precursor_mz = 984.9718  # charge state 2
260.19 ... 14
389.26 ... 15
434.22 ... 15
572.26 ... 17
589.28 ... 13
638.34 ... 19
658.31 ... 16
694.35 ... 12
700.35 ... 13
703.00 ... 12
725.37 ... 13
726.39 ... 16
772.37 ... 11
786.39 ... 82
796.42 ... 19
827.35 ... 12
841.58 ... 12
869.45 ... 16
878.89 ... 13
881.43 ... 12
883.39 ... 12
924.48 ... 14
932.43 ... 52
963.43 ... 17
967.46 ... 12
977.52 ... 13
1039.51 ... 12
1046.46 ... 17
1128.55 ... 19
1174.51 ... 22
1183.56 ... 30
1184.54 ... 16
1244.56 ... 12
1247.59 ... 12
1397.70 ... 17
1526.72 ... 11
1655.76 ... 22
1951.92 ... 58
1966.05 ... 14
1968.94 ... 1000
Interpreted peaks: y2+ +LK at 260.19 | y5+ +SYQ at 638.34 | y6+ +S at 725.37 | y7+ +A at 796.42 | y9+ +GA at 924.48 | y10+ +D at 1039.51 | y12+ +GS at 1183.56 | y13+ +K(hib) at 1397.70 | y14+ +E at 1526.72 | y15+ +E at 1655.76 | b5+ at 572.26 | b6+ +K(hib) at 786.39 | b12+ at 1244.56 | p+ at 1968.94
Assignment: AEIEEK(hib)GSDGAASSYQLK, 90%
PTMs: hydroxyisobutyrylation on K6 | Chemical formula: C83H133N21O34 | Theoretical neutral mass: 1967.9324 Da | Mass error: -1.7 ppm | Explained intensity: 74% | Bond coverage: 10 of 17 | Protein's organism: Mus musculus | Measured neutral mass: 1967.929 Da | Order not fixed by the main ion series: A1-I3, G7-S8, G10-A11, S14-Q16, L17-K18

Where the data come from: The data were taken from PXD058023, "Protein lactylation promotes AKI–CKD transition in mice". Sampled organism(s): Mus musculus. Sample conditions: material: kidney. Digestion of the proteins employed trypsin. Mass spectrometer: timsTOF Pro. Fragments with a clear isotope pattern were recalculated as singly charged ions.